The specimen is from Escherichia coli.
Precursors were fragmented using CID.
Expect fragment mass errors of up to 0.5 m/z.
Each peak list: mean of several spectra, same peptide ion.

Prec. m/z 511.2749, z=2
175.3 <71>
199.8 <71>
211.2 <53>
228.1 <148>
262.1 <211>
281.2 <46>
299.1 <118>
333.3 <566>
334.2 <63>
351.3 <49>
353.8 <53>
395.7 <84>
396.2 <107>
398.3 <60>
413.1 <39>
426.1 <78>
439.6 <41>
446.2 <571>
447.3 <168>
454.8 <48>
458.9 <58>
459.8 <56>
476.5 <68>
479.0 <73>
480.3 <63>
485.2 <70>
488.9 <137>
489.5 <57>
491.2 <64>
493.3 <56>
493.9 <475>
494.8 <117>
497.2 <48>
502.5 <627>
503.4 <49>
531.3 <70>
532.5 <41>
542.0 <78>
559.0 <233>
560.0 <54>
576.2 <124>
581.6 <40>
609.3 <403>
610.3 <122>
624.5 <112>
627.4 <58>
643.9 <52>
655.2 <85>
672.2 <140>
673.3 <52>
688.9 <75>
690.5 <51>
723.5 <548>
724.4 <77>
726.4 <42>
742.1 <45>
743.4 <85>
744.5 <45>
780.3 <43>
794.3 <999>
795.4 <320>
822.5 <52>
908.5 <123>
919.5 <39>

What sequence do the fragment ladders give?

A neutral mass of 1020.535 Da follows from the precursor at m/z 511.2749 with charge 2+.

In the y series, reading runs from the C-terminus and begins at water plus a proton (19.018):
y2 262.1: +243.1 = a gap that fits D + K/Q, or E + N, or G + W, or R + S (order open)
y3 333.3: +71.2 = A
y4 446.2: +112.9 = L/I
y5 609.3: +163.1 = Y
y6 723.5: +114.2 = N
y7 794.3: +70.8 = A
y8 908.5: +114.2 = N
Last y ion to MH+: 113.0 = L/I

b fragments, read from the N-terminus, starting with one proton (1.007):
b2 228.1: +227.1 = a gap that fits A + R, or K/Q + V, or L/I + N (order open)
b3 299.1: +71.0 = A
b4 413.1: +114.0 = N
b5 576.2: +163.1 = Y

Combined: LNANYLA<243.1>. These steps give only the mass of each gap. Leu and Ile weigh the same, so both are written L.

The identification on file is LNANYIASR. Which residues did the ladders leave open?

Gap 243.1 -> SR (243.133)
Calculated mass 1020.535 Da; observed 1020.535 Da.

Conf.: almost certain
Peaks accounted for:
mz,ion
262.1,y(2)
333.3,y(3)
446.2,y(4)
609.3,y(5)
723.5,y(6)
794.3,y(7)
908.5,y(8)
228.1,b(2)
299.1,b(3)
413.1,b(4)
576.2,b(5)
211.2,b(2)-NH3
281.2,b(3)-H2O
396.2,b(4)-NH3
672.2,b(6)-NH3
743.4,b(7)-NH3
502.5,parent-H2O^2
447.3,y(4) 13C
610.3,y(5) 13C
673.3,b(6)-NH3 13C
724.4,y(6) 13C
744.5,b(7)-NH3 13C
795.4,y(7) 13C